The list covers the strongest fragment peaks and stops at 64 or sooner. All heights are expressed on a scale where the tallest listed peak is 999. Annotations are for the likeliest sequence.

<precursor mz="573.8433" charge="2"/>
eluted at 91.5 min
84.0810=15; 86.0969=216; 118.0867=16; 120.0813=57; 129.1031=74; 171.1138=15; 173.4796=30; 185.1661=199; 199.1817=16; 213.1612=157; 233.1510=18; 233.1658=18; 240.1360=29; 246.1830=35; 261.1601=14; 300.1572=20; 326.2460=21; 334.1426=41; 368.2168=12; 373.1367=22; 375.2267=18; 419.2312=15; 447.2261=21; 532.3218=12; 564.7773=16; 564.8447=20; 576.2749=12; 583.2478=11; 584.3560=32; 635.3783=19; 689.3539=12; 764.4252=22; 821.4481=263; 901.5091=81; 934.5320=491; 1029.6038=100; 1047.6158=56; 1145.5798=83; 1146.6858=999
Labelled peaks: 118.0867 [y_1 +V], 246.1830 [y_2 +K], 375.2267 [y_3 +E], 635.3783 [y_5 +FL], 764.4252 [y_6 +E], 821.4481 [y_7 +G], 934.5320 [y_8 +I], 1047.6158 [y_9 +L], 213.1612 [b_2 +VL], 326.2460 [b_3 +I], 901.5091 [b_8], 1029.6038 [b_9 +K], 185.1661 [a_2], 564.8447 [precursor-H2O++], 1146.6858 [precursor], 171.1138 [internal IG], 233.1658 [internal FL-CO], 261.1601 [internal FL], 300.1572 [internal IGE], 334.1426 [internal GEF], 447.2261 [internal IGEF], 84.0810 [immonium K-NH3], 86.0969 [immonium L/I], 120.0813 [immonium F]
Peptide: VLIGEFLEKV
Certainty: 0.99
Calculated monoisotopic mass: 1145.6696 Da; Error: +2.1 ppm; Intensity explained: 88%; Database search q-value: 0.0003; From protein: mRNA cap guanine-N(7) methyltransferase (RNMT, O43148); Position in protein: 182-191; Protein's organism: Homo sapiens; Order not shown by the fragments: F6-L7

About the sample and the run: The origin of the sample is Homo sapiens. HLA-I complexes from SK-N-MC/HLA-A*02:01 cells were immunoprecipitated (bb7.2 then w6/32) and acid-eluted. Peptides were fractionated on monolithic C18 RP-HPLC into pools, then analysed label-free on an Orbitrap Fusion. Conditions of this sample: run type: fraction series; strain: SK-N-MC expressing HLA-A*02:01; material: cells; health: Ewing sarcoma; treatment: untreated; extract: HLA class I peptides (bb7.2 immunoprecipitation); fraction: 1. No digest: the peptides were measured without adding a protease. Source instrument: Orbitrap Fusion.